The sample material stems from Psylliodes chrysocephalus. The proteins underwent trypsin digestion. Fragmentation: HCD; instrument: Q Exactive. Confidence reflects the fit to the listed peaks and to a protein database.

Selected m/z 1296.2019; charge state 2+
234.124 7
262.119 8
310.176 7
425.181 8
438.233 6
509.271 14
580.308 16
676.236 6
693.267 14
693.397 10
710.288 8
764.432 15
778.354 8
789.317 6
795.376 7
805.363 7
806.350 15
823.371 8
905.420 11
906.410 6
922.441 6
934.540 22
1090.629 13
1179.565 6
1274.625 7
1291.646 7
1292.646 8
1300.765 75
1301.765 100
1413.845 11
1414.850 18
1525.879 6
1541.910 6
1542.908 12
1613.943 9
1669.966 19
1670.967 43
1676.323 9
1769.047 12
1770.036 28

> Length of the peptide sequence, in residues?
It contains 26 residues.

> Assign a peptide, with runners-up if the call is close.
NFYGGNGIVGAQIPLGVGIALAAQYK
Confidence: 0.99

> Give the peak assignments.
{"a2": 234.124, "b2": 262.119, "y2": 310.176, "b3": 425.181, "y3": 438.233, "y4": 509.271, "y5": 580.308, "b7-NH3": 693.267, "y6": 693.397, "b7": 710.288, "y7": 764.432, "a8": 795.376, "b8-H2O": 805.363, "b8-NH3": 806.350, "b8": 823.371, "b9-NH3": 905.420, "b9": 922.441, "y9": 934.540, "y11": 1090.629, "b13-NH3": 1274.625, "b13": 1291.646, "b13 13C": 1292.646, "y13": 1300.765, "y13 13C": 1301.765, "y14": 1413.845, "y14 13C": 1414.850, "y15": 1541.910, "y17": 1669.966, "y18": 1769.047}

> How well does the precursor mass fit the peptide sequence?
m/z calculated: 1296.2027. Resulting error: -0.6 ppm.

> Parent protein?
Pyruvate dehydrogenase E1 component subunit alpha (PSYICH_LOCUS2013, A0A9P0CGI7), residues 158 to 183.

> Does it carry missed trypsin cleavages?
The peptide contains none.

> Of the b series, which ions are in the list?
b2, b3, b7, b8, b9 and b13.